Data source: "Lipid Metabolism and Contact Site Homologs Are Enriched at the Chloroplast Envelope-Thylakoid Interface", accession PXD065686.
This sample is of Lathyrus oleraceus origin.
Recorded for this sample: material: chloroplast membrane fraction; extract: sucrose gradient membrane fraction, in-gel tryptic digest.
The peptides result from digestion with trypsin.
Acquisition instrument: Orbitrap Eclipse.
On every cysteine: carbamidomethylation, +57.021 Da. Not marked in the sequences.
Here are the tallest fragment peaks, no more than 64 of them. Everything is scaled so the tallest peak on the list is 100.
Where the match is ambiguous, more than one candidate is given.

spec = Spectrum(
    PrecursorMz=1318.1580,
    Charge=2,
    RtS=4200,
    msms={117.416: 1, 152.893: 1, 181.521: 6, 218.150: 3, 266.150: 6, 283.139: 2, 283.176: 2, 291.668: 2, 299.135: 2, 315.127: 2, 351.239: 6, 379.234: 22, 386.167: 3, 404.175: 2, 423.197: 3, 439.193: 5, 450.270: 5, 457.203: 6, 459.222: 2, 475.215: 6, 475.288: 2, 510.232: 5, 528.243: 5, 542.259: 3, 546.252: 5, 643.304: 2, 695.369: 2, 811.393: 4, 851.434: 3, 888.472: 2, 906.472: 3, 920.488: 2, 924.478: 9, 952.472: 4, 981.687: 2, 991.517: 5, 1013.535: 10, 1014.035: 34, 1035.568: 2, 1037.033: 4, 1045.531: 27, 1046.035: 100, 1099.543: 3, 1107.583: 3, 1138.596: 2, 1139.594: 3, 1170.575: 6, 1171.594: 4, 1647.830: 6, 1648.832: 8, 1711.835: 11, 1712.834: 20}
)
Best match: AASSSAAPPALPGSSNVAFTTM[Oxidation]QSAVAK
Certainty: 0.90
Competing matches: none close
PTMs: oxidation on M22; Theoretical neutral mass: 2634.2959 Da; Precursor error: +2.1 ppm; Backbone bonds with an ion: 12 of 27; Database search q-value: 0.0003; Source protein: Dihydrolipoamide acetyltransferase component of pyruvate dehydrogenase complex (KIW84_066128, A0A9D4WGX6); Location: 248-275; Protein's organism: Pisum sativum; Precursor neutral mass: 2634.301 Da; Residues the ladder does not order: A1-S5, P9-A10, P12-V17, T21-Q23, S24-V26, A27-K28
Fragment annotation:
- 218.150: y2+
- 266.150: int(APP)
- 299.135: b4-H2O+
- 379.234: int(PPAL)
- 386.167: b5-H2O+
- 404.175: b5+
- 457.203: b6-H2O+
- 475.215: b6+
- 475.288: y5+
- 528.243: b7-H2O+
- 542.259: int(PGSSNV)
- 546.252: b7+
- 643.304: b8+
- 811.393: b10+
- 851.434: y8+
- 888.472: y9-CH4SO+
- 906.472: b11-H2O+
- 924.478: b11+
- 952.472: y9+
- 1013.535: y21-CH4SO++
- 1045.531: y21++
- 1099.543: y10+
- 1170.575: y11+
- 1647.830: y17-CH4SO+
- 1648.832: y17-CH4SO+ M+1
- 1711.835: y17+
- 1712.834: y17+ M+1